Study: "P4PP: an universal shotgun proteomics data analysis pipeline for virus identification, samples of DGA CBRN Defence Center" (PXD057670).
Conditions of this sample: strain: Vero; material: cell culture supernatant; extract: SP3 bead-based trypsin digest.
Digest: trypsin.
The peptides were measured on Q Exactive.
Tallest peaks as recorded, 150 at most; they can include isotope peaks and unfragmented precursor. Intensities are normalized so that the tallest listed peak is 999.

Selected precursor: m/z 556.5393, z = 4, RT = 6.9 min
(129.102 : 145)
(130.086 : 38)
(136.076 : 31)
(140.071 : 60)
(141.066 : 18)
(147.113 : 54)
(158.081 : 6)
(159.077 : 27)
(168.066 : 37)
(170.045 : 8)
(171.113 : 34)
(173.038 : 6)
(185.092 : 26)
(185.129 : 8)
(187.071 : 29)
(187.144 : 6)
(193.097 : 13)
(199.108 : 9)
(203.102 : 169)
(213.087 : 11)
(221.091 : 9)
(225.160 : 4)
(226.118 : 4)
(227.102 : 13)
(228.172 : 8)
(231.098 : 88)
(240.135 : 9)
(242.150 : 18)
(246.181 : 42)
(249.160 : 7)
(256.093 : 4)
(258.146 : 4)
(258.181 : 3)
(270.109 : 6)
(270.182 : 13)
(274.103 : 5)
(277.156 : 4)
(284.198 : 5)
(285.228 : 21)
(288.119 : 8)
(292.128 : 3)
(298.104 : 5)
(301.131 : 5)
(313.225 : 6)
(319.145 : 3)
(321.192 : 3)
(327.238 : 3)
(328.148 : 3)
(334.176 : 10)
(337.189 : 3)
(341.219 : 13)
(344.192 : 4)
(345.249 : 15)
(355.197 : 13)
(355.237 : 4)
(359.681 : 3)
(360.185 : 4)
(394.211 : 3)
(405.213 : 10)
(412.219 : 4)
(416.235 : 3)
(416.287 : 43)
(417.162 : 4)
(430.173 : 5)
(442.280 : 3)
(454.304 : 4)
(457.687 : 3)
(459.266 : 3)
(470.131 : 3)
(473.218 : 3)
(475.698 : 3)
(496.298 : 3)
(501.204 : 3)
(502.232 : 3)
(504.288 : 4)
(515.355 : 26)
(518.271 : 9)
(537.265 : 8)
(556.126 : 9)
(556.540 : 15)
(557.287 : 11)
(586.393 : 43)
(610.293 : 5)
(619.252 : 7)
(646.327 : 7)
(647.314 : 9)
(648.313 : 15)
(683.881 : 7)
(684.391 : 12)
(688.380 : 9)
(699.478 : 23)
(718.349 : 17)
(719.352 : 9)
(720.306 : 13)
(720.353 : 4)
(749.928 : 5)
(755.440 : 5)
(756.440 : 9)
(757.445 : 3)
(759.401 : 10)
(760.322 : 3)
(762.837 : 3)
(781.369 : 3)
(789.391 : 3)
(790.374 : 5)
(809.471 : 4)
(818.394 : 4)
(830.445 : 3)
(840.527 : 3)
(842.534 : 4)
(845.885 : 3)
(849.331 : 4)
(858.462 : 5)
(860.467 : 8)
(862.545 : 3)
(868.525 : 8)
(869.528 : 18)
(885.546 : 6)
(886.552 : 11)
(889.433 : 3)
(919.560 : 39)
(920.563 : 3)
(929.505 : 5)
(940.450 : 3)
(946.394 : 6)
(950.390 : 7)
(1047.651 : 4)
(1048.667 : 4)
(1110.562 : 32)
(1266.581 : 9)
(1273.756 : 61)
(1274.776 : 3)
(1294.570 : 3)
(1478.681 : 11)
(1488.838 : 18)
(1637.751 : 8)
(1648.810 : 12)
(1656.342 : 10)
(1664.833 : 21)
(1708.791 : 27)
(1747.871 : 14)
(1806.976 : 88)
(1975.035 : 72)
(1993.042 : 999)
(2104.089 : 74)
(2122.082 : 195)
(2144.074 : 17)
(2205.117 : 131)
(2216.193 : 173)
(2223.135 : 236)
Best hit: TEGESCKNTPEKGYLAVAVVK
ID confidence: firm, 99%
PTMs: none
Chemical formula: C96H159N25O33S
Theoretical neutral mass: 2222.1253 Da
Mass error: +1.3 ppm
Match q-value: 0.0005
Protein match: Serotransferrin (TF, Q29443)
Residues: 436-456
Order not shown by the fragments: S5-K7, N8-T9, P10-E11
Peak assignments:
129.102	y1-H2O
130.086	y1-NH3
136.076	immonium Y
147.113	y1
159.077	internal-EG-CO
171.113	internal-AV
185.129	internal-LA
187.071	internal-EG
193.097	internal-GY-CO
199.108	internal-TP
203.102	a2
213.087	b2-H2O
221.091	internal-GY
227.102	internal-PE
228.172	y2-H2O
231.098	b2
240.135	internal-EK-H2O
242.150	internal-AVA
246.181	y2
249.160	internal-YL-CO
256.093	internal-GES-H2O
258.146	internal-EK
258.181	y5++
270.109	b3-H2O
270.182	internal-VAV
274.103	internal-GES
277.156	internal-YL
284.198	internal-LAV
288.119	b3
301.131	internal-SCK-H2O
319.145	internal-SCK
327.238	y3-H2O
328.148	internal-TPE
334.176	internal-GYL
337.189	internal-PEK-H2O
341.219	internal-AVAV
344.192	internal-KNT
345.249	y3
355.197	internal-PEK
355.237	internal-LAVA
405.213	internal-GYLA
412.219	internal-PEKG
416.287	y4
417.162	b4
475.698	b9++
515.355	y5
556.540	parent++++
586.393	y6
699.478	y7
762.837	b14++
845.885	b16-H2O++
862.545	y8
919.560	y9
920.563	y9 13C
950.390	b9
1047.651	y10
1273.756	y12
1488.838	y14
1637.751	b15
1708.791	b16
1806.976	y17
1975.035	y19-H2O
1993.042	y19
2104.089	y20-H2O
2122.082	y20
2223.135	parent